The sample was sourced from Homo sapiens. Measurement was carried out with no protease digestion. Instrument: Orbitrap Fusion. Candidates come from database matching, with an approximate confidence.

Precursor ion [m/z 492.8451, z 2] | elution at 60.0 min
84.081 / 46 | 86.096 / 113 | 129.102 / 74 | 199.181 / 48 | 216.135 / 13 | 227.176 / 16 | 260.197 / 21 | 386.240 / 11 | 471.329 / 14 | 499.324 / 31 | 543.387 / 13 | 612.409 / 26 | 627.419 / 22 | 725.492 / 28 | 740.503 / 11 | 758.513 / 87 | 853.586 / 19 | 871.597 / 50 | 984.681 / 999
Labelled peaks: imm. K-NH3 84.081 | imm. L/I 86.096 | a(2)+ 199.181 | b(2)+ 227.176 | y(2)+ 260.197 | internal LSKG 386.240 | a(5)+ 471.329 | b(5)+ 499.324 | y(5)+ 543.387 | b(6)+ 612.409 | b(7)+ 725.492 | y(7)-H2O+ 740.503 | y(7)+ 758.513 | b(8)+ 853.586 | y(8)+ 871.597 | prec+ 984.681
Leading candidate: LLSKGLIKL, probability 0.99
Mass error: +1.4 ppm
Matched intensity: 93%
Bond coverage: 7 of 8
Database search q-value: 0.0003
Protein: Small ribosomal subunit protein eS25 (RPS25, P62851)
Precursor neutral mass: 983.676 Da
Order not shown by the fragments: S3-K4